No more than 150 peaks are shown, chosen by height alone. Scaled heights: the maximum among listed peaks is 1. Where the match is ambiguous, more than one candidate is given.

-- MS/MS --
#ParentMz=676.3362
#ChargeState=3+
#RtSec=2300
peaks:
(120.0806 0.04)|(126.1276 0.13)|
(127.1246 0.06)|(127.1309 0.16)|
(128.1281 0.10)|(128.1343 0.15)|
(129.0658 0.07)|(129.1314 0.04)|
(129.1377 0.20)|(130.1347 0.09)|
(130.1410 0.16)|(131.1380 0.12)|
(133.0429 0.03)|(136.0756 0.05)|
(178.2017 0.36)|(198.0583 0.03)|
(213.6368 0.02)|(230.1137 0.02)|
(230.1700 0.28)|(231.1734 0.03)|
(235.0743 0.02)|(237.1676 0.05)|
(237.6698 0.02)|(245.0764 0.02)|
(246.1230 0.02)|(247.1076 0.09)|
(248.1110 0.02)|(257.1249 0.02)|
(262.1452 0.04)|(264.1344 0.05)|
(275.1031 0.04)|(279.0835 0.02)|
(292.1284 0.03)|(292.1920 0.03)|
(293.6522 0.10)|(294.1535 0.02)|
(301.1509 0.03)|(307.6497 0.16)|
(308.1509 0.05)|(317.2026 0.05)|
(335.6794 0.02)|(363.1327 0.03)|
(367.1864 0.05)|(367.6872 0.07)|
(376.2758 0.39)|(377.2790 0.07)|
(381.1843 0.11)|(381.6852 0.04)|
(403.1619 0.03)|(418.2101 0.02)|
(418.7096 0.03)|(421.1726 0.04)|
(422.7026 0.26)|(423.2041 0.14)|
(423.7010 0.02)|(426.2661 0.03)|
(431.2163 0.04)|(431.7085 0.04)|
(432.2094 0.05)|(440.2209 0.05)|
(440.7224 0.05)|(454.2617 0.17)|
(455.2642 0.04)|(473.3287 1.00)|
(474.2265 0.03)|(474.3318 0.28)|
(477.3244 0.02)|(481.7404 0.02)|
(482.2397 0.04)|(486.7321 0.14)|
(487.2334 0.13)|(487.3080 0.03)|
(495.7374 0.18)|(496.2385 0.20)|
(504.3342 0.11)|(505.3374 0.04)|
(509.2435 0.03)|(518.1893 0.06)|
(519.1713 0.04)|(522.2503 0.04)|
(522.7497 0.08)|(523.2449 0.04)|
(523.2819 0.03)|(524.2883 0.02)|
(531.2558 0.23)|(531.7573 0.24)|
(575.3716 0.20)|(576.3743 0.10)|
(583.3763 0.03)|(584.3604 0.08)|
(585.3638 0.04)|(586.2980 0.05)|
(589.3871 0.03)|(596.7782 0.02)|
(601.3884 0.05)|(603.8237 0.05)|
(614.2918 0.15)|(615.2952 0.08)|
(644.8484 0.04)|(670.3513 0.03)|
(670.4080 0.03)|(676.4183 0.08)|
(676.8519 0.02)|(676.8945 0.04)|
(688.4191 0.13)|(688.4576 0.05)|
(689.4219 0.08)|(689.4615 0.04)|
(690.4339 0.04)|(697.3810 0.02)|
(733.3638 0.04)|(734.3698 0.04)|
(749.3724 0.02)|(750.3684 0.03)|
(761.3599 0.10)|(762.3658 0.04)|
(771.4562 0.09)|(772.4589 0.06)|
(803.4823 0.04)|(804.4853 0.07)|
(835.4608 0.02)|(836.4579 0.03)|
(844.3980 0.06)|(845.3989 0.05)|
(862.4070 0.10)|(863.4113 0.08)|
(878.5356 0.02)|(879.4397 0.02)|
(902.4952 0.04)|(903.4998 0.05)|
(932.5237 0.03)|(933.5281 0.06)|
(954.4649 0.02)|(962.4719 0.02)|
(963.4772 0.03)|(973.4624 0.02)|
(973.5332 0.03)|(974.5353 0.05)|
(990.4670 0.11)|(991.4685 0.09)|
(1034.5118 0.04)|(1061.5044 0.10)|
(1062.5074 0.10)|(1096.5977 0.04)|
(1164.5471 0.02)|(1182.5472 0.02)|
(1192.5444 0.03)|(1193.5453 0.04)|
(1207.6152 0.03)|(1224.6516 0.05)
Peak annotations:
y(1)	376.2758
y(2)	473.3287
y(2)(2+)	237.1676
y(3)	601.3884
y(4)	688.4191
y(5)	835.4608
b(1)	317.2026
b(2)	454.2617
b(3)	614.2918
b(3)(2+)	307.6497
b(4)	761.3599
b(4)(2+)	381.1843
b(5)	862.4070
b(5)(2+)	431.7085
b(6)	990.4670
b(6)(2+)	495.7374
b(7)	1061.5044
b(7)(2+)	531.2558
b(8)	1192.5444
b(8)(2+)	596.7782
y(3)-18	583.3763
y(3)-17	584.3604
y(4)-18	670.4080
y(5)-64	771.4562
y(6)-64	902.4952
y(7)-64	973.5332
b(5)-18	844.3980
b(5)-18(2+)	422.7026
b(6)-18(2+)	486.7321
b(7)-18(2+)	522.2503
a(2)	426.2661
a(3)	586.2980
a(4)	733.3638
a(6)	962.4719
a(8)	1164.5471
int. TQ	230.1137
int. M[+15.9949]S	235.0743
int. MM[+15.9949]	279.0835
int. TQA	301.1509
int. M[+15.9949]SQ	363.1327
Imm-F	120.0806
Imm-C(cam)	133.0429
tag ion	230.1700
reporter ion	126.1276
reporter ion	127.1246
reporter ion	127.1309
reporter ion	128.1281
reporter ion	128.1343
reporter ion	129.1314
reporter ion	129.1377
reporter ion	130.1347
reporter ion	130.1410
reporter ion	131.1380
tag ion iso1	231.1734
y(2)(2+) iso1	237.6698
b(3)(2+) iso1	308.1509
y(1) iso1	377.2790
b(4)(2+) iso1	381.6852
b(5)-18(2+) iso1	423.2041
b(2) iso1	455.2642
y(2) iso1	474.3318
b(6)-18(2+) iso1	487.2334
b(6)(2+) iso1	496.2385
b(7)(2+) iso1	531.7573
y(3)-17 iso1	585.3638
b(3) iso1	615.2952
y(4) iso1	689.4219
a(4) iso1	734.3698
b(4) iso1	762.3658
y(5)-64 iso1	772.4589
b(5)-18 iso1	845.3989
b(5) iso1	863.4113
y(6)-64 iso1	903.4998
a(6) iso1	963.4772
b(6) iso1	991.4685
b(7) iso1	1062.5074
Possible identities:
#1 [+229.1629]-SHC[+57.0215]FTQAMM[+15.9949]SQPK[+229.1629]: probable
Modified residues: a TMT 6/10/11-plex tag on the N-terminus, carbamidomethylation on C3, oxidation on M9 and a TMT 6/10/11-plex tag on K13; Molecular formula: C80[13C]8H141N21[15N]2O25S3; Share of listed intensity explained: 69%; Backbone bonds with an ion: 12 of 12; From protein: Phosphatidylethanolamine N-methyltransferase (Pemt, Q61907); Residues: 68-80; Organism: Mus musculus; Measured neutral mass: 2025.987 Da

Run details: The biological source of the sample is Mus musculus. Recorded for this sample: run type: fraction series; material: liver; genotype: Hlcs floxed; time: 24 h fasted; tmt mix: eGFP-injected control and iCre-injected Hlcs liver knockout; fraction: 7. The peptides result from digestion with trypsin. Instrument: Orbitrap Fusion Lumos, HCD.